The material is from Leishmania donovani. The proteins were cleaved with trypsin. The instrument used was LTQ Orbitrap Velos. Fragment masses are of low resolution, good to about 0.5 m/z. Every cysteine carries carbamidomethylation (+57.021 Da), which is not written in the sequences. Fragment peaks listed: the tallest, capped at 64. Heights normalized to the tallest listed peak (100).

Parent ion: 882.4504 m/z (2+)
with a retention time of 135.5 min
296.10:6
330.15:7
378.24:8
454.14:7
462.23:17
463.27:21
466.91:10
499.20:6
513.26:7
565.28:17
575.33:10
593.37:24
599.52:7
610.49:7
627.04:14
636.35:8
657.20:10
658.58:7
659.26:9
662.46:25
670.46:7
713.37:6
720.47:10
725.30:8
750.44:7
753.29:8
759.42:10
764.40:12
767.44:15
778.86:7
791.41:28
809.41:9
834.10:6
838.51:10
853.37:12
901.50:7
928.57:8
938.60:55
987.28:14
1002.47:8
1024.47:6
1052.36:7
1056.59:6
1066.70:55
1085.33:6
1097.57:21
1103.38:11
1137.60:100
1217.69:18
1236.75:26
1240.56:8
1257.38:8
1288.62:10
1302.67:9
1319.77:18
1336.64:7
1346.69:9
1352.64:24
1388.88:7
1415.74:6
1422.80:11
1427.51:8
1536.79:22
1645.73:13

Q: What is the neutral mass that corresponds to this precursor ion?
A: 1762.886 Da, which is the difference m/z − 1.00728 multiplied by 2.

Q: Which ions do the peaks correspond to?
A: 462.23 -> y4, 575.33 -> y5, 599.52 -> a6, 662.46 -> y6, 670.46 -> a7, 791.41 -> y7, 809.41 -> b8-17, 938.60 -> y8, 1066.70 -> y9, 1137.60 -> y10, 1236.75 -> y11, 1302.67 -> b12, 1422.80 -> y13, 1536.79 -> y14

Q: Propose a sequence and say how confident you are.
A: LNNADVAQFESLSVEK (confidence 99%)

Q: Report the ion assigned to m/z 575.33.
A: The peak at m/z 575.33 is y5: the last 5 residues (LSVEK), charge 1+.

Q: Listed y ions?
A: y4, y5, y6, y7, y8, y9, y10, y11, y13 and y14.

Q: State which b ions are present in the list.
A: b12.

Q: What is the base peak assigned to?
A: Peak at m/z 1137.60, assigned y10: the last 10 residues (AQFESLSVEK), charge 1+.